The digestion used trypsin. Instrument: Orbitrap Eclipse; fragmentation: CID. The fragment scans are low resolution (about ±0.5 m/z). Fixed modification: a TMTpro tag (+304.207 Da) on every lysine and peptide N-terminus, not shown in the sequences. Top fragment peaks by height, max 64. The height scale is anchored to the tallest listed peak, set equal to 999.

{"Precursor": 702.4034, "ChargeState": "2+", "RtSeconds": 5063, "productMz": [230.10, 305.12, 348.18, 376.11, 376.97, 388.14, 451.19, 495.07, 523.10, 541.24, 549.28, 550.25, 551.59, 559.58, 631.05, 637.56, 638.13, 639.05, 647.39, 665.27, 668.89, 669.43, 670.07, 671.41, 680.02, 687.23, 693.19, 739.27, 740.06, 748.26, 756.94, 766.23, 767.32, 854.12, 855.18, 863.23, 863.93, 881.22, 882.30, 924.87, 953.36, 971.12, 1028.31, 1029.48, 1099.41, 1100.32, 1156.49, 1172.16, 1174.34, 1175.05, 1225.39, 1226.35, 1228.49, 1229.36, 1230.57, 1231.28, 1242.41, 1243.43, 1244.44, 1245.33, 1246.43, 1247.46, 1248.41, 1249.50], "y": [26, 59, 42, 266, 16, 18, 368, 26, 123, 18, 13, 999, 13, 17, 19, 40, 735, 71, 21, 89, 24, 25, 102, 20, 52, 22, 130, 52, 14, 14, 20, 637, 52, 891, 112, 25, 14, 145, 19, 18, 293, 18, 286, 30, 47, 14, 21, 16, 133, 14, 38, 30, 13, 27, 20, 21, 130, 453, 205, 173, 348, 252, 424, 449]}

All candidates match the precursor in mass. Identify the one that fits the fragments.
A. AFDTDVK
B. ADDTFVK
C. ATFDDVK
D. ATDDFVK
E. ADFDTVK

Result: A, AFDTDVK. Matched ions (b and y): 12 for A, 6 for B, 8 for C, 6 for D and 8 for E.

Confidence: confident, 99%
Fragment assignments: 348.18 (a1) | 376.11 (b1) | 376.97 (b1 M+1) | 451.19 (y1) | 495.07 (a2) | 523.10 (b2) | 550.25 (y2) | 638.13 (b3) | 639.05 (b3 M+1) | 647.39 (y3-H2O) | 665.27 (y3) | 693.19 (precursor-H2O++) | 739.27 (b4) | 766.23 (y4) | 767.32 (y4 M+1) | 854.12 (b5) | 855.18 (b5 M+1) | 863.23 (y5-H2O) | 881.22 (y5) | 882.30 (y5 M+1) | 953.36 (b6) | 1028.31 (y6) | 1029.48 (y6 M+1)